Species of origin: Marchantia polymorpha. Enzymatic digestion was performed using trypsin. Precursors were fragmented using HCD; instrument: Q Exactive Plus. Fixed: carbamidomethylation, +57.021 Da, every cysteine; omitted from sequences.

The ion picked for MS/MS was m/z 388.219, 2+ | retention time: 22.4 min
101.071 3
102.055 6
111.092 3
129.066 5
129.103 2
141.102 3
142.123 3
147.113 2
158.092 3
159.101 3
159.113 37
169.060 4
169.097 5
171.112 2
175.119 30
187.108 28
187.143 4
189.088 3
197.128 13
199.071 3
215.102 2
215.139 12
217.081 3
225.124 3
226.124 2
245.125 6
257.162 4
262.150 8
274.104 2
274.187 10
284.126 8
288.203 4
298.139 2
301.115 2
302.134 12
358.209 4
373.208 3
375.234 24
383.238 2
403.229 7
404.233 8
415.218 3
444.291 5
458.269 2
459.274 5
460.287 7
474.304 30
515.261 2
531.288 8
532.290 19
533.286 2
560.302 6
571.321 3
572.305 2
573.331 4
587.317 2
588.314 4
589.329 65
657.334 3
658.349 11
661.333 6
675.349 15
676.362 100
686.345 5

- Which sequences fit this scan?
  1) VSDVISR (confidence 99%)

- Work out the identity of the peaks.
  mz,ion
158.092,y1-NH3
159.113,a2
169.097,b2-H2O
175.119,y1
187.108,b2
215.102,internal DV
245.125,y2-NH3
262.150,y2
284.126,b3-H2O
302.134,b3
358.209,y3-NH3
375.234,y3
415.218,internal SDVI
474.304,y4
571.321,y5-H2O
572.305,y5-NH3
589.329,y5
658.349,y6-H2O
676.362,y6